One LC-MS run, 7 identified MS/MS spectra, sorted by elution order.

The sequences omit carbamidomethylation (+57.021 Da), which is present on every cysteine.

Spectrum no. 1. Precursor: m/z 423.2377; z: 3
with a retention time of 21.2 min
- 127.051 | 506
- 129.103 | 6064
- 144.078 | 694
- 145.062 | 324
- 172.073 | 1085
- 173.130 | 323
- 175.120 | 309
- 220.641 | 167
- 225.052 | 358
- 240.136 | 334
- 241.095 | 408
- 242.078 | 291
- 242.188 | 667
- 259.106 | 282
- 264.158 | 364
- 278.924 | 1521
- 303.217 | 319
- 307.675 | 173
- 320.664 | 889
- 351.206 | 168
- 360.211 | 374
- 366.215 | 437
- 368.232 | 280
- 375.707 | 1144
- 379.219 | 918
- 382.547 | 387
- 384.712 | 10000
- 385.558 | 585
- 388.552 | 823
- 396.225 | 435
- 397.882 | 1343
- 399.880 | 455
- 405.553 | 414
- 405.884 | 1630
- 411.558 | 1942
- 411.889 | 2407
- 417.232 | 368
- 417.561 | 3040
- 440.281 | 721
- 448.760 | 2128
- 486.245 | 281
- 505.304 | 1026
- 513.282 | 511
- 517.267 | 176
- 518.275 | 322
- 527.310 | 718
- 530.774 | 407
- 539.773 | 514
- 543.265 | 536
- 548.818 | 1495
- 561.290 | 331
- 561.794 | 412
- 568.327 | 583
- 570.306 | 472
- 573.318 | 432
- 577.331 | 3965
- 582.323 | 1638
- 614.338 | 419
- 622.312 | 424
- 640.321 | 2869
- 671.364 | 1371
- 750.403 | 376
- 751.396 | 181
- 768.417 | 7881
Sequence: NGSLKPGSSHRK, probability 99%
Chemical formula: C52H90N20O17
Source protein: Tyrosine-protein kinase BTK (BTK, Q06187)
Residues: 172-183
Observed mass: 1266.691 Da
Assignments: 127.051 [internal GS-H2O], 129.103 [y1-H2O], 144.078 [a2], 145.062 [internal GS], 172.073 [b2], 220.641 [y3 2+], 241.095 [b3-H2O], 242.078 [b3-NH3], 242.188 [internal LK], 259.106 [b3], 264.158 [y4 2+], 303.217 [y2], 307.675 [y5 2+], 366.215 [y10 3+], 375.707 [y7-H2O 2+], 384.712 [y7 2+], 417.232 [precursor-H2O 3+], 417.561 [precursor-NH3 3+], 448.760 [y8 2+], 505.304 [y9 2+], 527.310 [y4], 548.818 [y10 2+], 568.327 [y11-H2O 2+], 577.331 [y11 2+], 614.338 [y5], 622.312 [internal PGSSHR], 671.364 [y6], 750.403 [y7-H2O], 751.396 [y7-NH3], 768.417 [y7]

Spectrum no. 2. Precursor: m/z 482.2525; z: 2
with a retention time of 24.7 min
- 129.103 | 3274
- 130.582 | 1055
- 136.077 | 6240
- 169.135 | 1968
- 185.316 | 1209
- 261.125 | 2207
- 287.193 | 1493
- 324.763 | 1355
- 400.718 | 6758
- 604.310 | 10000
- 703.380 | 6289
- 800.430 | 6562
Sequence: YPVSQQNK, probability 90%
Chemical formula: C42H66N12O14
Source protein: Tyrosine-protein kinase BTK (BTK, Q06187)
Residues: 375-382
Observed mass: 962.490 Da
Assignments: 129.103 [y1-H2O], 136.077 [imm Y], 261.125 [b2], 400.718 [y7 2+], 604.310 [y5], 703.380 [y6], 800.430 [y7]

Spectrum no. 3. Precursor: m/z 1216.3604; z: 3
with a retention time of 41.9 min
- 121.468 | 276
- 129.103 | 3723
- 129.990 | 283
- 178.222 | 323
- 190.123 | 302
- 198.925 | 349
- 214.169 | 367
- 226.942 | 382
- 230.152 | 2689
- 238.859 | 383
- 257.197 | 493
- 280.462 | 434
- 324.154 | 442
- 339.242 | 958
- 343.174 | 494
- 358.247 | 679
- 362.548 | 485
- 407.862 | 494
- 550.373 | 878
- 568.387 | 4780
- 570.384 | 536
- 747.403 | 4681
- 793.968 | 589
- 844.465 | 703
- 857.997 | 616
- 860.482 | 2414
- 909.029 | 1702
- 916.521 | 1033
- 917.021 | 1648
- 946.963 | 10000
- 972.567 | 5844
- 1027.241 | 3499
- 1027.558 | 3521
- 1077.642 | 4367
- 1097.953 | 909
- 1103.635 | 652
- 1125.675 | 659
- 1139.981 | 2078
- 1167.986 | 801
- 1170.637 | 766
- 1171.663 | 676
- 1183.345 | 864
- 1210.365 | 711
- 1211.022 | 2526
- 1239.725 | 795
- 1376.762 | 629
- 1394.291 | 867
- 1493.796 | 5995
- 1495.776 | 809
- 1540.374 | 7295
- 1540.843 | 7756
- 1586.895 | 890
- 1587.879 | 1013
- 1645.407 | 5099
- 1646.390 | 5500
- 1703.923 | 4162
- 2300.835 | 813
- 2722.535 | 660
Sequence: TKKPLPPTPEEDQILKKPLPPEPAAAPVSTSELK, probability 90%
Chemical formula: C166H276N40O51
Source protein: Tyrosine-protein kinase BTK (BTK, Q06187)
Residues: 184-217
Observed mass: 3646.059 Da
Assignments: 129.103 [y1-H2O], 230.152 [b2], 257.197 [internal KK], 339.242 [internal KPL], 358.247 [b3], 550.373 [b5-H2O], 568.387 [b5], 747.403 [y15 2+], 844.465 [b15 2+], 860.482 [y8], 916.521 [y18 2+], 917.021 [y18 2+ M+1], 972.567 [b17 2+], 1077.642 [b19 2+], 1139.981 [y32 3+], 1170.637 [y12], 1210.365 [precursor-H2O 3+], 1394.291 [b26 2+], 1493.796 [y15], 1587.879 [y30-H2O 2+], 1645.407 [y31 2+], 1703.923 [y17]

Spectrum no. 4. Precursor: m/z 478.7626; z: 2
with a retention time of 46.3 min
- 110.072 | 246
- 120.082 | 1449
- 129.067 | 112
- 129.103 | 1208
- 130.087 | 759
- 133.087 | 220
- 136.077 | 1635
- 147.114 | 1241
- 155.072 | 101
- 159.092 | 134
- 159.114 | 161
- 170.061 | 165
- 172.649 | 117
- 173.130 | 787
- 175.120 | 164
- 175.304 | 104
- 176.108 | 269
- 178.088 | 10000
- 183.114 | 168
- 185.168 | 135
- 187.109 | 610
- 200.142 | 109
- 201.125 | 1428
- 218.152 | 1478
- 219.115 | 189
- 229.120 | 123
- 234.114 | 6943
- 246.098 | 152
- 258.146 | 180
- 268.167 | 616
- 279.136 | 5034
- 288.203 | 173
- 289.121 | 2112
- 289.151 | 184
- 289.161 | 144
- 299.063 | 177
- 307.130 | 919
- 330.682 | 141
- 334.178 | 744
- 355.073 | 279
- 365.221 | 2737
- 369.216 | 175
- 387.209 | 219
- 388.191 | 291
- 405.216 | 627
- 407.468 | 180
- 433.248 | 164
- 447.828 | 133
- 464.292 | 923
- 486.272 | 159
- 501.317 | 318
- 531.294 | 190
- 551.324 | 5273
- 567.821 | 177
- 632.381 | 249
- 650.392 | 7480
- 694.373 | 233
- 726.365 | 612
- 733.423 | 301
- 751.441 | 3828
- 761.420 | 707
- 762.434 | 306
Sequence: [Acetyl]-YTVSVFAK, probability 99%
Chemical formula: C46H69N9O13
Source protein: Tyrosine-protein kinase BTK (BTK, Q06187)
Residues: 315-322
Observed mass: 955.511 Da
Assignments: 120.082 [imm F], 129.103 [y1-H2O], 130.087 [y1-NH3], 136.077 [imm Y], 147.114 [y1], 159.114 [internal VS-CO], 178.088 [a1], 187.109 [internal VS], 200.142 [y2-H2O], 201.125 [y2-NH3], 218.152 [y2], 219.115 [internal FA], 279.136 [a2], 289.121 [b2-H2O], 307.130 [b2], 334.178 [internal SVF], 365.221 [y3], 388.191 [b3-H2O], 405.216 [internal SVFA], 433.248 [internal VSVF], 464.292 [y4], 551.324 [y5], 632.381 [y6-H2O], 650.392 [y6], 733.423 [y7-H2O], 751.441 [y7]

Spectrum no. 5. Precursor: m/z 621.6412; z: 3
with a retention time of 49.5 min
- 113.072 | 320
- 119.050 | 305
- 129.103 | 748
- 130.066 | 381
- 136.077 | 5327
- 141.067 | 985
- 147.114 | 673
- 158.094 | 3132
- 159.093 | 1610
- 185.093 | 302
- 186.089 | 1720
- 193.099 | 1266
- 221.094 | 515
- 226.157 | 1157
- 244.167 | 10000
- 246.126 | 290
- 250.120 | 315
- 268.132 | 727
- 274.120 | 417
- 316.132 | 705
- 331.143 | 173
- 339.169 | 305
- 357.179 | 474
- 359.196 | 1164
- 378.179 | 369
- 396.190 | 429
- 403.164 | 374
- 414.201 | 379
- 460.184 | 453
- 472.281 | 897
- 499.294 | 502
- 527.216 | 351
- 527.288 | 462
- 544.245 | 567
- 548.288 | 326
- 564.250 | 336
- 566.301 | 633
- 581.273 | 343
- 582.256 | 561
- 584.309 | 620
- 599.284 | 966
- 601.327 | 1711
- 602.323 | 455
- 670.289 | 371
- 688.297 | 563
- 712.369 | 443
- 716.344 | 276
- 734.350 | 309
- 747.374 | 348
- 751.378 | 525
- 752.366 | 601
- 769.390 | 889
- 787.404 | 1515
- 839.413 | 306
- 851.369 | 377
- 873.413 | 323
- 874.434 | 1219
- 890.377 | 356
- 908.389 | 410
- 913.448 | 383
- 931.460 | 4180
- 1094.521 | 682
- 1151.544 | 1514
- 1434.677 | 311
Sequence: NAPSTAGLGYGSWEIDPK, probability 99%
Chemical formula: C83H123N21O28
Source protein: Tyrosine-protein kinase BTK (BTK, Q06187)
Residues: 383-400
Observed mass: 1861.902 Da
Assignments: 129.103 [y1-H2O], 136.077 [imm Y], 147.114 [y1], 158.094 [a2], 159.093 [imm W], 185.093 [internal PS], 186.089 [b2], 193.099 [internal GY-CO], 221.094 [internal GY], 226.157 [y2-H2O], 244.167 [y2], 246.126 [internal SW-CO], 274.120 [internal SW], 316.132 [internal WE], 331.143 [internal GSW], 357.179 [internal APST], 359.196 [y3], 403.164 [internal SWE], 414.201 [internal PSTAG], 460.184 [internal GSWE], 472.281 [y4], 527.288 [internal PSTAGL], 544.245 [internal WEID], 581.273 [b7-H2O], 582.256 [b7-NH3], 599.284 [b7], 601.327 [y5], 712.369 [b8], 747.374 [y14 2+], 751.378 [b9-H2O], 752.366 [b9-NH3], 769.390 [b9], 787.404 [y6], 839.413 [y16 2+], 874.434 [y7], 913.448 [y8-H2O], 931.460 [y8], 1094.521 [y9], 1151.544 [y10]

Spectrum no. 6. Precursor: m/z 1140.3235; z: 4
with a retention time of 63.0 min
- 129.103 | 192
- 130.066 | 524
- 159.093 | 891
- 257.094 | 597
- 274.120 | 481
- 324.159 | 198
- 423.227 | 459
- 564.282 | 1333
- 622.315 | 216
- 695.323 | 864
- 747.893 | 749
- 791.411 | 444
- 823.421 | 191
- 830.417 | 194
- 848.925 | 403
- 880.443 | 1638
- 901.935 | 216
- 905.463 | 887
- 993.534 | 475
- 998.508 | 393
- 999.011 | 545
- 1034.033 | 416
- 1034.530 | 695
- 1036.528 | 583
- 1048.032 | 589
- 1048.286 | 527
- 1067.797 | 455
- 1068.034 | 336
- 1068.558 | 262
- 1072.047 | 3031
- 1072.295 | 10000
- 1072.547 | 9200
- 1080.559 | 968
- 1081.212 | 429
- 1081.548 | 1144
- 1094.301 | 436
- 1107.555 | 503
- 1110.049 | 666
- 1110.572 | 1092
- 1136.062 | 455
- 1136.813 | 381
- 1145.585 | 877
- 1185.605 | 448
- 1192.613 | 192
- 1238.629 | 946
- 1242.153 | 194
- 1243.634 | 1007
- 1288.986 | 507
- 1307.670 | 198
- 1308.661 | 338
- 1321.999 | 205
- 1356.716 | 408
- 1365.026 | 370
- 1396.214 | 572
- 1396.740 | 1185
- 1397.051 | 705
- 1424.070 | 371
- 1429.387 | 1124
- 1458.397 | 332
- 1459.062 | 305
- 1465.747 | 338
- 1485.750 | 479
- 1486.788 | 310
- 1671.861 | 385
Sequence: WSPPEVLMYSKFSSKSDIWAFGVLMWEIYSLGKMPYER, probability 90%
Chemical formula: C216H313N47O56S3
Source protein: Tyrosine-protein kinase BTK (BTK, Q06187)
Residues: 563-600
Observed mass: 4557.265 Da
Assignments: 159.093 [imm W], 274.120 [b2], 324.159 [internal PPE], 423.227 [internal PPEV], 564.282 [y4], 622.315 [y10 2+], 695.323 [y5], 791.411 [b7-H2O], 823.421 [y6], 880.443 [y7], 901.935 [y14 2+], 993.534 [y8], 999.011 [y16-H2O 2+], 1036.528 [y17 2+], 1072.047 [y36 4+], 1072.295 [y36 4+ M+1], 1072.547 [y36 4+ M+2], 1080.559 [y9], 1110.049 [y18 2+], 1136.062 [precursor-NH3 4+], 1145.585 [y19 2+], 1238.629 [y20 2+], 1243.634 [y10], 1356.716 [y11], 1396.214 [y23 2+], 1465.747 [b12], 1485.750 [y12]

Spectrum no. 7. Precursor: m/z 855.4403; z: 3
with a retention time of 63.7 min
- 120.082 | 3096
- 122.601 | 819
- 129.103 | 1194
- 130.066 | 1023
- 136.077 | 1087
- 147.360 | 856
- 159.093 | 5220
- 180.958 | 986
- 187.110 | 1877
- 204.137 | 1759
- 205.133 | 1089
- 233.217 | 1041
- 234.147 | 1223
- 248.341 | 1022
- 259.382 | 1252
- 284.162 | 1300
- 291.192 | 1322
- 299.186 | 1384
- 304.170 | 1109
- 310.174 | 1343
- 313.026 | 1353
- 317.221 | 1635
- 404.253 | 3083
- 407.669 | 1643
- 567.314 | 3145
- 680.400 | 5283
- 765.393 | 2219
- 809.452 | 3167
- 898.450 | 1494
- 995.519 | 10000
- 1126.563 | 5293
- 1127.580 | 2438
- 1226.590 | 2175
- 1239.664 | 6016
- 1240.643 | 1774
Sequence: FSSKSDIWAFGVLMWEIYSLGK, probability 90%
Chemical formula: C123H178N26O32S
Source protein: Tyrosine-protein kinase BTK (BTK, Q06187)
Residues: 574-595
Observed mass: 2563.299 Da
Assignments: 120.082 [imm F], 129.103 [y1-H2O], 136.077 [imm Y], 159.093 [imm W], 187.110 [y2-NH3], 204.137 [y2], 284.162 [y5 2+], 304.170 [internal FGV], 317.221 [y3], 404.253 [y4], 567.314 [y5], 680.400 [y6], 765.393 [b7], 809.452 [y7], 995.519 [y8], 1126.563 [y9], 1226.590 [b11], 1239.664 [y10]

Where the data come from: Sample: Homo sapiens. Cleaved with trypsin. These are HCD spectra.